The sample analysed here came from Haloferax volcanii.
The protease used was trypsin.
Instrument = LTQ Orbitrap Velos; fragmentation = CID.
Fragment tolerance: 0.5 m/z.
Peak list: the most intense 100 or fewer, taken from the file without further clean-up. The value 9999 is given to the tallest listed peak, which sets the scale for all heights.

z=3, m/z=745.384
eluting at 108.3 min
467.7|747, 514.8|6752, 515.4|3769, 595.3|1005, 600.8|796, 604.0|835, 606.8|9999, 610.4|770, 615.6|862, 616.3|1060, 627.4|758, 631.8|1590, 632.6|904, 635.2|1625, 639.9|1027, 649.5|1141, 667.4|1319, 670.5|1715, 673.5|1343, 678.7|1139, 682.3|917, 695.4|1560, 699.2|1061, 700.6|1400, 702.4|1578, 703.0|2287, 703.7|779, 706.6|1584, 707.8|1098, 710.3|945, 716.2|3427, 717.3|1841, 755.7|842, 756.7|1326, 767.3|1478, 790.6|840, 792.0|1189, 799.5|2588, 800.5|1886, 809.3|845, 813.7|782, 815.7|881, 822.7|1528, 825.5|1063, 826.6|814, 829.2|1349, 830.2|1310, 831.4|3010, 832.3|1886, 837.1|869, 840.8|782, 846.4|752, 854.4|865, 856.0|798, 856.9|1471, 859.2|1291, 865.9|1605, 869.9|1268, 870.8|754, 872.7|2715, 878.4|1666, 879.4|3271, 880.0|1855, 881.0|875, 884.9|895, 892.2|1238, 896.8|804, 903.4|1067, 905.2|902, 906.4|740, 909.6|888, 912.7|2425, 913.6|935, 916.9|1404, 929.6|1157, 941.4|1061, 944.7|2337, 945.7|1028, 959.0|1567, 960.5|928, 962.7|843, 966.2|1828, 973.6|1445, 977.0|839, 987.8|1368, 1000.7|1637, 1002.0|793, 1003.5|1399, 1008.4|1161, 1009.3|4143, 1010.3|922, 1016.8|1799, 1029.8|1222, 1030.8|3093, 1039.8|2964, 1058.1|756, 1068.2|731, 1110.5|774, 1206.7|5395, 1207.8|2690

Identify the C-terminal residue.
Arginine, R.

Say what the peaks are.
514.8 y8 2+
604.0 b10 2+
606.8 y14 3+
702.4 b6 or y11 2+
831.4 b7 or y13 2+
909.6 y14 2+
929.6 y7
966.2 b16 2+
1030.8 b17 2+
1206.7 b10
1207.8 b10 13C

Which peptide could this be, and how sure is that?
1. SITDREELFDVLEQVRER, probability 0.90

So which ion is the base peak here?
The ion y14 3+ gives the peak at m/z 606.8; it corresponds to the last 14 residues (REELFDVLEQVRER), charge 3+.